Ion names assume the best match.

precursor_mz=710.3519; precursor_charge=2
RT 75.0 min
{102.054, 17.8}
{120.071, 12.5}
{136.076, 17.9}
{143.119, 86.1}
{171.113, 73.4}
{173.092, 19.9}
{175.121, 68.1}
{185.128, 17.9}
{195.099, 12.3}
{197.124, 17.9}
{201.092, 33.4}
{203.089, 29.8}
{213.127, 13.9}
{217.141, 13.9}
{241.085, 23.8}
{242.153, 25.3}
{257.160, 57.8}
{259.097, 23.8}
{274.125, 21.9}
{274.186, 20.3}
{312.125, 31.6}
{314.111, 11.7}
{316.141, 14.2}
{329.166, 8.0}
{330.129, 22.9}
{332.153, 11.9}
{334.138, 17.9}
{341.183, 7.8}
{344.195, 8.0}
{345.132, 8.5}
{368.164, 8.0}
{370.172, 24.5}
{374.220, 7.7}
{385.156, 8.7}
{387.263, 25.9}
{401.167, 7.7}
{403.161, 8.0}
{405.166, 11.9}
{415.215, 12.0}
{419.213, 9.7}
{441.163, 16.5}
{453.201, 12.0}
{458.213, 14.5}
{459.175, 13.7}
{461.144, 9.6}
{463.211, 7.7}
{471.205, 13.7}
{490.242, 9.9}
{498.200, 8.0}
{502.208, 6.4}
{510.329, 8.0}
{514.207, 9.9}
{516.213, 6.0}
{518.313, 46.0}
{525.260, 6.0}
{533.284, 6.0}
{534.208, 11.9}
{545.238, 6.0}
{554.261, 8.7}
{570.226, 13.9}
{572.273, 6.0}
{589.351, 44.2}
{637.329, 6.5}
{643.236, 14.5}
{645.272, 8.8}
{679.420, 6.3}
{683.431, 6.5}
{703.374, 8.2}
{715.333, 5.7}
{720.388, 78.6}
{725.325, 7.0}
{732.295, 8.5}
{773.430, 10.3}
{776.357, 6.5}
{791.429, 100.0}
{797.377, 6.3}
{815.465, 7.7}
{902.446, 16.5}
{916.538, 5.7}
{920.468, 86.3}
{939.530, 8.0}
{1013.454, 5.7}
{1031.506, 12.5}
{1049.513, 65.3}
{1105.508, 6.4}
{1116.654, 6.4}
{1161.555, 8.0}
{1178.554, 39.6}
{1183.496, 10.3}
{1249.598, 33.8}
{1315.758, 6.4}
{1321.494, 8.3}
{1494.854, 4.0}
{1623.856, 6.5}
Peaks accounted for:
y7 791.429
y8 920.468
a2 143.119
y6 720.388
b2 171.113
y1 175.121
y9 1049.513
y2-NH3 257.160
y4 518.313
y5 589.351
y10 1178.554
y11 1249.598
b3 242.153
internal-AEE 330.129
internal-AMA 274.125
y2 274.186
internal-LA 185.128
Imm-E 102.054
y8-H2O 902.446
internal-AEEE 459.175
y9-H2O 1031.506
internal-AMAM 405.166
y6-NH3 703.374
y9++ 525.260
Best match: GLAEEEAMAMIVR (99%)
Modifications: none | Calculated monoisotopic mass: 1418.6898 Da | Error: -0.4 ppm | Backbone bonds with an ion: 10 of 12 | Protein match: Predicted membrane components of an uncharacterized iron-regulated ABC-type transporter SufB (Cgl1564, Q8NQ75)

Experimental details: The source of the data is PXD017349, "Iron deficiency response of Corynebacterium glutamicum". In terms of species, the sample is from Corynebacterium glutamicum ATCC 13032. Sample conditions: strain: ATCC 13032; genotype: wild type; material: cells; medium: glucose minimal medium; time: late exponential phase; treatment: regular iron; dose: 36 µM iron. The digesting enzyme was trypsin. The mass spectrometer was TripleTOF 6600.